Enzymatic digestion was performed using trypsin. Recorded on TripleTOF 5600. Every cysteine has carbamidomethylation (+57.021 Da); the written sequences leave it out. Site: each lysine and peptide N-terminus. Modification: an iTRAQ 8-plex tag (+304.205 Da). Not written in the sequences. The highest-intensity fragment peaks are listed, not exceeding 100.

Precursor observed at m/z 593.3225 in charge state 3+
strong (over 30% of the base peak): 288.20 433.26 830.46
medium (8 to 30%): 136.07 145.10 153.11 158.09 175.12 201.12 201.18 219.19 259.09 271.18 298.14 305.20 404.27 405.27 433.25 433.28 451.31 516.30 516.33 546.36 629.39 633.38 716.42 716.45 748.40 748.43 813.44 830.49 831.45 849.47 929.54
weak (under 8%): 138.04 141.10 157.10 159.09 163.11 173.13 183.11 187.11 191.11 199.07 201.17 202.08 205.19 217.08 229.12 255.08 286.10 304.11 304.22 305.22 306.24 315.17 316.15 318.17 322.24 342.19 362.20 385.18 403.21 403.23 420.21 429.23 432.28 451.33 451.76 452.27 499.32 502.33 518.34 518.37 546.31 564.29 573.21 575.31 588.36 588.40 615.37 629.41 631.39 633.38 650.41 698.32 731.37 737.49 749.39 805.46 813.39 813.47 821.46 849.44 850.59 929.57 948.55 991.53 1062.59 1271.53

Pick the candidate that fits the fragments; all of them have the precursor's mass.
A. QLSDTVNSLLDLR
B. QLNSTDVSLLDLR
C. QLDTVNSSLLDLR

QLSDTVNSLLDLR, option A. How many b and y ions match? 15 for A, 9 for B and 9 for C.

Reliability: 0.99
Ion assignments: 288.20 (y2), 433.26 (b1), 830.46 (y7), 546.36 (b2), 831.45 (b5-H2O), 175.12 (y1), 748.40 (b4), 716.42 (y6), 633.38 (b3), 849.47 (b5), 298.14 (internal LSD-H2O), 516.30 (y4), 271.18 (y2-NH3), 813.44 (y7-NH3), 201.12 (internal LS), 405.27 (a1), 629.39 (y5), 158.09 (y1-NH3), 929.54 (y8), 173.13 (internal LS-CO), 948.55 (b6), 229.12 (internal LD), 403.23 (y3), 615.37 (b3-H2O), 199.07 (internal DT-H2O), 183.11 (internal LS-H2O), 286.10 (internal SDT-H2O), 217.08 (internal DT), 202.08 (internal NS), 342.19 (internal LLD), 429.23 (internal SLLD), 316.15 (internal LSD), 821.46 (a5), 731.37 (b4-NH3), 518.37 (a2), 304.11 (internal SDT), 1062.59 (b7), 564.29 (y10-H2O++)